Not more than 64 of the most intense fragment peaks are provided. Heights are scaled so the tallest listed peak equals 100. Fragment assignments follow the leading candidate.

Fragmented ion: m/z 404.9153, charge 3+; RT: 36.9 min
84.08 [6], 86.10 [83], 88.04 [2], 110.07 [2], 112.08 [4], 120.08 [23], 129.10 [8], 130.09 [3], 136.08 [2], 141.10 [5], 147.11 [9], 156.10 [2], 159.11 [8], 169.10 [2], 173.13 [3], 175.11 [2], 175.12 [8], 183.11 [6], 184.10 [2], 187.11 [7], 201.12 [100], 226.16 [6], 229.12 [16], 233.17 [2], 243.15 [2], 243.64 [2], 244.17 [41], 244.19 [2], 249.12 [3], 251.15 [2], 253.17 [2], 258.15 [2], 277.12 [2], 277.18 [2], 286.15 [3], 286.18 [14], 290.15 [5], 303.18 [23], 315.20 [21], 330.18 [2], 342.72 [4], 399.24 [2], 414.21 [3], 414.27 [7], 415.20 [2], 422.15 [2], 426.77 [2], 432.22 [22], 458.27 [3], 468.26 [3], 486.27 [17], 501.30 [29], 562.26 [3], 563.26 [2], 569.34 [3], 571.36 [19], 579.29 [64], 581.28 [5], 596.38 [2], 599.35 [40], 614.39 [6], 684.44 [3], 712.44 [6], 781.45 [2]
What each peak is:
147.11  y1 +K
244.17  y2 +P
315.20  y3 +A
414.27  y4 +V
501.30  y5 +S
251.15  y5^2
614.39  y6 +L
399.24  b3 +LRE
486.27  b4 +S
243.64  b4^2
599.35  b5 +L
712.44  b6 +L
129.10  y1-H2O
130.09  y1-NH3
226.16  y2-H2O
596.38  y6-H2O
253.17  b2-NH3
468.26  b4-H2O
781.45  b7-H2O
458.27  a4
571.36  a5
684.44  a6
141.10  internal AP-CO
159.11  internal SV-CO
169.10  internal AP
173.13  internal SL-CO
183.11  internal SL-H2O
187.11  internal SV
201.12  internal SL
258.15  internal SVA
286.15  internal RE
84.08  imm K-NH3
86.10  imm L/I
Assignment: LRESLLSVAPK
Conf.: 99%
Mods: none
Mass error: +0.2 ppm
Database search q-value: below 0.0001
From protein: 4-aminobutyrate aminotransferase, mitochondrial (ABAT, F1MFB7)
Location: 143-153
Organism: Bos taurus
Observed mass: 1211.724 Da

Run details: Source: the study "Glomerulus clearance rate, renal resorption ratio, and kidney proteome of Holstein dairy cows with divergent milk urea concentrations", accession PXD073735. Source species: Bos taurus. Sample details: strain: German Holstein; material: kidney cortex and medulla; medium: total mixed ration, 15% crude protein. Digestion of the proteins employed trypsin. Instrument: Q Exactive HF.